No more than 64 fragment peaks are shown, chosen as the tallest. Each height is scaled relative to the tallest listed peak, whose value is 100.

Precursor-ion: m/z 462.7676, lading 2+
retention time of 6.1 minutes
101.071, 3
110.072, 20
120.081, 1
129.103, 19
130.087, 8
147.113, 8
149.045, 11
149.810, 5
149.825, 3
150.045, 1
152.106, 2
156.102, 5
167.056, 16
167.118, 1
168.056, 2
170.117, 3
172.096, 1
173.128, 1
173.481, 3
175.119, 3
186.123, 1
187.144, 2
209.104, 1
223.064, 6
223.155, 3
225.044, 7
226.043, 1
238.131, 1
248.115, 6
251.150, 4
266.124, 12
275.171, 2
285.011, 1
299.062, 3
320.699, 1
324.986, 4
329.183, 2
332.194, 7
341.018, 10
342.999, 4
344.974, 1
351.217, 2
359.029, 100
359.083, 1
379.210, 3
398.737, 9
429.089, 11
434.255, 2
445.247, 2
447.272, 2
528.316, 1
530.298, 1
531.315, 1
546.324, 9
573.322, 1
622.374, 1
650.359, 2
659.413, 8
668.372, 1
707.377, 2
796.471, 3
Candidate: GAHLK(+86.04)GGAK
Probability correct: 0.90
Modifications: hydroxyisobutyrylation on K5
Theoretical neutral mass: 923.5189 Da
Precursor mass error: +1.9 ppm
Bond coverage: 8 of 8
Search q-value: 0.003
Order not shown by the fragments: none
Explained peaks:
ion	m/z
imm H	110.072
y1-H2O	129.103
b3	266.124
y5	546.324
y7²⁺	398.737
y6	659.413
y1-NH3	130.087
y1	147.113
y4	332.194
b3-H2O	248.115
b4	379.210
y7	796.471
a2	101.071
K(+86.04)GG internal	329.183
b6	650.359
b7	707.377
y3	275.171
a4	351.217
y8²⁺	434.255
a3	238.131

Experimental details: The biological source of the sample is Mus musculus. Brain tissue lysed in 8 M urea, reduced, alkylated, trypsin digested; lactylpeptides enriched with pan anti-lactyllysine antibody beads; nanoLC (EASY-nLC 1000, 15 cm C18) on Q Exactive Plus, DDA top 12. The protease used was trypsin. The peptide ions were fragmented by HCD; the mass spectrometer was Q Exactive Plus.